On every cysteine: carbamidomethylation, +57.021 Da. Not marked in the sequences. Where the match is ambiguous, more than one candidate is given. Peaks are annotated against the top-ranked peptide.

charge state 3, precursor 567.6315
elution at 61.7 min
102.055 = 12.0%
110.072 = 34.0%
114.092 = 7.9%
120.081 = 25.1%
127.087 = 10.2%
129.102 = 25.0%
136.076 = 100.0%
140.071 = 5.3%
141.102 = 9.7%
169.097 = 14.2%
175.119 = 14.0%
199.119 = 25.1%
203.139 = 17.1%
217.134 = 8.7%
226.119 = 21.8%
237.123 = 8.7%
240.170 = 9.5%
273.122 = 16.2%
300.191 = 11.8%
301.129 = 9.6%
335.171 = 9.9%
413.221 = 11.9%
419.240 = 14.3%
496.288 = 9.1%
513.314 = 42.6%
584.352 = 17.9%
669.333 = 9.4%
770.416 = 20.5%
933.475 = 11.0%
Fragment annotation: y(1) = 175.12, y(4) = 513.31, y(5) = 584.35, y(7) = 770.42, y(8) = 933.48, b(2) = 169.10, b(4) = 419.24, b(6) = 669.33, b(6)++ = 335.17, y(4)-NH3 = 496.29, a(2) = 141.10, int(PQ) = 226.12, int(HY) = 301.13, imm E = 102.06, imm H = 110.07, imm Y = 136.08
Top hit: PAIHYSVYGEAPQIR (confident)
Modifications: none
Molecular formula: C78H117N21O22
Calculated monoisotopic mass: 1699.8682 Da
Precursor mass error: +2.6 ppm
Explained intensity: 66%
Backbone bonds with an ion: 8 of 14
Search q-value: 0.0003
Protein match: SMB domain-containing protein (F6VTD3)
Position in protein: 252-266
Neutral mass: 1699.873 Da

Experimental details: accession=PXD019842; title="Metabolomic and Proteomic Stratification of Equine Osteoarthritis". Species of origin: Equus caballus. Synovial fluid treated with hyaluronidase and filtered; native or ProteoMiner-depleted; trypsin (plus Lys-C for depleted) digestion; nanoLC Q Exactive, 60, 90 or 120 min gradients. Recorded for this sample: material: synovial fluid; extract: ProteoMiner depleted. Proteins were digested with trypsin. What were the spectra measured on? Q Exactive.